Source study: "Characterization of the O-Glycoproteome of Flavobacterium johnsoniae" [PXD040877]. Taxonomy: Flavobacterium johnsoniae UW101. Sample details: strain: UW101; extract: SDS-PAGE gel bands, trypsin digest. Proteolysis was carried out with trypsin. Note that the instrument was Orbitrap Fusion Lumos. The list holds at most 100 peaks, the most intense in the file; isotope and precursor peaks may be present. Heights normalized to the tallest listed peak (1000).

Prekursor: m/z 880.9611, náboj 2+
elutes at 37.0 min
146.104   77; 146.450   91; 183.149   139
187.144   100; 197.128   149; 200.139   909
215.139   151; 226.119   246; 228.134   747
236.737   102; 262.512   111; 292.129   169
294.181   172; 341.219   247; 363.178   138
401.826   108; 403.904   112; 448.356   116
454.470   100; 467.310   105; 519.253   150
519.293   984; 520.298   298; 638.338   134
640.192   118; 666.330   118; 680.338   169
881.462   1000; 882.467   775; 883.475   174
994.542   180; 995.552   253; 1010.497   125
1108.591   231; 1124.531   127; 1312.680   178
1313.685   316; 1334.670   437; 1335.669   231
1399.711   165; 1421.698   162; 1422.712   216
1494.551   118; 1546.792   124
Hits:
1. ITFSGFNLPQHPQFK: 99%
Modified residues: none
Chemical formula: C84H121N21O21
Theoretical neutral mass: 1759.9046 Da
Mass error: +1.7 ppm
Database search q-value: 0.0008
Protein: VWFA domain-containing protein (Fjoh_2058, A5FI82)
Protein positions: 1228-1242
Organism: Flavobacterium johnsoniae
Observed mass: 1759.908 Da
Order not shown by the fragments: I1-T2, G5-F6, L8-H11, P12-Q13, F14-K15
Annotated peaks: 519.293 = y4, 520.298 = y4 M+1, 1108.591 = y9, 994.542 = y8, 1312.680 = y11, 294.181 = y2, 292.129 = FSG internal, 1399.711 = y12, 215.139 = b2, 197.128 = b2-H2O, 363.178 = PQH internal, 1546.792 = y13, 187.144 = a2
Further peaks fit a co-eluting peptide: NILSPLNTQTFTGNNK (2+), giving 228.134 = b2, 341.219 = b3, 680.338 = y6, 1010.497 = y9, 1124.531 = y10, 1334.670 = y12, 1421.698 = y13